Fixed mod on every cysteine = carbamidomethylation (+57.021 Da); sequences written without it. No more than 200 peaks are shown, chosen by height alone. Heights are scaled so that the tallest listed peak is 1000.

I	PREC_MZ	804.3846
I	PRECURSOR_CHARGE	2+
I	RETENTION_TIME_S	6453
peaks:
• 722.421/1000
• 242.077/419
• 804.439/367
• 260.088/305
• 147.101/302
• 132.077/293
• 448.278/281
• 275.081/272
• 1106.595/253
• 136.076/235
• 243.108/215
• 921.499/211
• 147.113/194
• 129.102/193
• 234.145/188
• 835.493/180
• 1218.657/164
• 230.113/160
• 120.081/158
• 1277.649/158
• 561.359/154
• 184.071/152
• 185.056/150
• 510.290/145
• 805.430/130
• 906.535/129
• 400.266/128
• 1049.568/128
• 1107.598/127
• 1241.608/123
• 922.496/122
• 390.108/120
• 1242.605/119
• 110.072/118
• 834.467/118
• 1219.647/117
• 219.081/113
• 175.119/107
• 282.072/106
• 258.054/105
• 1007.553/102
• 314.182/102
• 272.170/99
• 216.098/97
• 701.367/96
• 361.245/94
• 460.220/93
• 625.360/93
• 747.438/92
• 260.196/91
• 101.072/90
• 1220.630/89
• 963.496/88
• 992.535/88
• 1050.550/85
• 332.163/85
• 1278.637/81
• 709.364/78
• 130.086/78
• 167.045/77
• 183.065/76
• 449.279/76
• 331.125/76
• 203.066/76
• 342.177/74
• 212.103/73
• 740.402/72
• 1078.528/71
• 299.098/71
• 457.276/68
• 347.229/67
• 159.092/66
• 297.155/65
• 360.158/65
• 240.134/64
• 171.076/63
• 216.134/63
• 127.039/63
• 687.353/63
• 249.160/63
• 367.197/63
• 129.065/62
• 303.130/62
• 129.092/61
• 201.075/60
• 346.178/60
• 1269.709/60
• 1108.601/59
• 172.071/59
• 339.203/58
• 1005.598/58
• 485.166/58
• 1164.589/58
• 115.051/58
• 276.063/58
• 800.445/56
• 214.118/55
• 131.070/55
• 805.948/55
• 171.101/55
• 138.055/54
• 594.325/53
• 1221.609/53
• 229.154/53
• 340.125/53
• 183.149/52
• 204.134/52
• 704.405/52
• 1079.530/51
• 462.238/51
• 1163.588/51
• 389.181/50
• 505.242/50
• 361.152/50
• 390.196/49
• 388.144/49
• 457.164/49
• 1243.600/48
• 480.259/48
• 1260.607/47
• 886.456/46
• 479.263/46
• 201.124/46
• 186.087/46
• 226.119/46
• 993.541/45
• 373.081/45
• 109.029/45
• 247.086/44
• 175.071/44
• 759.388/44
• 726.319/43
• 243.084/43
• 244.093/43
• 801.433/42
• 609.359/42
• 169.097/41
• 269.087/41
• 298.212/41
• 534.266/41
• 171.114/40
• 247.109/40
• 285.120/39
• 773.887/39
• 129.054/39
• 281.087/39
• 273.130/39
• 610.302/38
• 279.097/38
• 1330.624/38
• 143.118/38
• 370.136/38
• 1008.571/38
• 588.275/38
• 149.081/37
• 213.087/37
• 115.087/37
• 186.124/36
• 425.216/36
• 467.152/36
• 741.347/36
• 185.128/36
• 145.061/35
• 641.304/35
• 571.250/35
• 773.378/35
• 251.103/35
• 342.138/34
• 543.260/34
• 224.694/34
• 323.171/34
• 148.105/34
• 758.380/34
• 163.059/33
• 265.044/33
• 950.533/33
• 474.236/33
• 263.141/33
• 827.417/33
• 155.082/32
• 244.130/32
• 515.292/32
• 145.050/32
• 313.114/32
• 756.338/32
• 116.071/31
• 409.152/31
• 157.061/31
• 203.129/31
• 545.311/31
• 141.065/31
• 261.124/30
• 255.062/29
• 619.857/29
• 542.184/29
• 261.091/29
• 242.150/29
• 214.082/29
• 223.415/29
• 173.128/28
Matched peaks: 147.113: y1+ +K, 260.196: y2+ +L, 361.245: y3+ +T, 448.278: y4+ +S, 561.359: y5+ +L, 747.438: y6+ +W, 834.467: y7+ +S, 921.499: y8+ +S, 992.535: y9+ +A, 1049.568: y10+ +G, 1106.595: y11+ +G, 1220.630: y12+ +N, 1277.649: y13+ +G, 203.066: b2+ +DS, 260.088: b3+ +G, 331.125: b4+ +A, 388.144: b5+ +G, 129.102: y1-H2O+, 130.086: y1-NH3+, 1260.607: y13-NH3+, 185.056: b2-H2O+, 242.077: b3-H2O+, 313.114: b4-H2O+, 370.136: b5-H2O+, 485.166: b6-NH3+, 542.184: b7-NH3+, 175.071: a2+, 303.130: a4+, 186.087: int. GAG, 216.098: int. SGA, 243.108: int. AGN, 361.152: int. SSW, 474.236: int. SSWL, 159.092: immonium W, 261.091: b3+ isotope, 449.279: y4+ isotope, 922.496: y8+ isotope, 993.541: y9+ isotope, 1107.598: y11+ isotope, 1108.601: y11+ 2nd isotope
Leading candidate: DSGAGNGGASSWLSTLK
Confidence: very strong
Monoisotopic mass: 1606.7587 Da | Error: -2.5 ppm | Explained intensity: 28% | Bond coverage: 15 of 16 | Organism: Chlamydomonas reinhardtii | Residues whose order the peaks leave open: D1-S2

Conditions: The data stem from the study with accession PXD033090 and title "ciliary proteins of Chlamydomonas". Sampled organism(s): Chlamydomonas reinhardtii. Sample details: strain: 21gr (CC-1690, mt+); genotype: wild type; material: cilia. Proteins were subjected to digestion with trypsin. Spectra from Q Exactive HF, fragmentation method HCD.